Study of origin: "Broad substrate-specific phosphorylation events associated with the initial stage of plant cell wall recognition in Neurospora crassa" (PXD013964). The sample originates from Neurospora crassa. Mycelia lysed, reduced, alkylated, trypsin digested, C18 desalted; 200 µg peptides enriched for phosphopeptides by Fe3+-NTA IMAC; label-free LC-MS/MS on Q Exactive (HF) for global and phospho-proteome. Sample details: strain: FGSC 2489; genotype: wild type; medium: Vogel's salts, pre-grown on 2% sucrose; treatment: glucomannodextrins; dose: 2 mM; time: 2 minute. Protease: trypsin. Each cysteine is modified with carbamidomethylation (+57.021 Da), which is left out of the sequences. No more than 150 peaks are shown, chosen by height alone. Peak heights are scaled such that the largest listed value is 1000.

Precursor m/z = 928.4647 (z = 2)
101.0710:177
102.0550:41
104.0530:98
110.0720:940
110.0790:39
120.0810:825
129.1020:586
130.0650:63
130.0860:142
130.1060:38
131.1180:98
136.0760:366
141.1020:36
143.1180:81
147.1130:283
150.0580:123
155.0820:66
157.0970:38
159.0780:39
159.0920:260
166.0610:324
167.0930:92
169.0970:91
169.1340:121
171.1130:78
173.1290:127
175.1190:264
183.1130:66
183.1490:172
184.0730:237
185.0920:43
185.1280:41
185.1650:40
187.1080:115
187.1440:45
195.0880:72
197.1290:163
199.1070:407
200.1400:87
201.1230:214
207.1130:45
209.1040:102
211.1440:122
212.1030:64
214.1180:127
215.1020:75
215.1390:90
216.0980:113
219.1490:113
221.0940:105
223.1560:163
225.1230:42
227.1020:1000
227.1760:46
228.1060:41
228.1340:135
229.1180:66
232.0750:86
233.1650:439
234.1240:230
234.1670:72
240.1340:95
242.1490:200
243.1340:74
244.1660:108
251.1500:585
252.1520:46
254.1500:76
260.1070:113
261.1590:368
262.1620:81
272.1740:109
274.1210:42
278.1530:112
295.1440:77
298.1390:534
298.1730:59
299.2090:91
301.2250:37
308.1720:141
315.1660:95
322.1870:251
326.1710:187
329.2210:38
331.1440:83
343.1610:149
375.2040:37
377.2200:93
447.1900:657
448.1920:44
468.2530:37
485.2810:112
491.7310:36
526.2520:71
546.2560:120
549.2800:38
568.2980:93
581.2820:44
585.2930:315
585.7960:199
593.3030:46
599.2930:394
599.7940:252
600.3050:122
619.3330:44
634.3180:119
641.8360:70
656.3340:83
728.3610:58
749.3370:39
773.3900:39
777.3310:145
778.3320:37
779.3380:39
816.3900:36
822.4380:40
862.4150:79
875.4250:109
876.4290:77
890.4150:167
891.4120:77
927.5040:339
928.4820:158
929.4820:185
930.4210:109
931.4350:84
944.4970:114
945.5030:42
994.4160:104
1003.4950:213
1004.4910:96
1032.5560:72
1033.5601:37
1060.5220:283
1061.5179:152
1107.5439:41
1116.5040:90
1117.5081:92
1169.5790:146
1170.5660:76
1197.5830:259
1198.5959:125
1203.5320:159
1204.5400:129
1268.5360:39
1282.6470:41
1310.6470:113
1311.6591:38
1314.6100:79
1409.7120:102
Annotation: 150.0580 [y1 +M], 221.0940 [y2 +A], 447.1900 [y4 +PE], 546.2560 [y5 +V], 777.3310 [b8], 890.4150 [b9 +L], 1003.4950 [b10 +I], 1060.5220 [b11 +G], 1197.5830 [b12 +H], 599.2930 [b12 2+], 1310.6470 [b13 +I], 1409.7120 [b14 +V], 274.1210 [b3-H2O], 331.1440 [b4-H2O], 207.1130 [a2], 749.3370 [a8], 862.4150 [a9], 1169.5790 [a12], 298.1390 [PEA internal], 308.1720 [IGH internal], 326.1710 [VPE internal], 102.0550 [E immonium], 104.0530 [M immonium], 110.0720 [H immonium], 120.0810 [F immonium], 448.1920 [y4 13C], 599.7940 [b12 2+ 13C], 778.3320 [b8 13C], 891.4120 [b9 13C], 1004.4910 [b10 13C], 1061.5179 [b11 13C], 1198.5959 [b12 13C], 1311.6591 [b13 13C]
Putative peptide: FSGGSHGFLIGHIVPEAM
Probability correct: 0.99
Competing matches: nothing close
Formula: C85H126N22O23S
Calculated mass: 1854.9087 Da
Error: +3.3 ppm
Protein's organism: Neurospora crassa
Precursor neutral mass: 1854.915 Da
Peptide ends: one end was not made by the enzyme
Residues the ladder does not order: F1-F8, P15-E16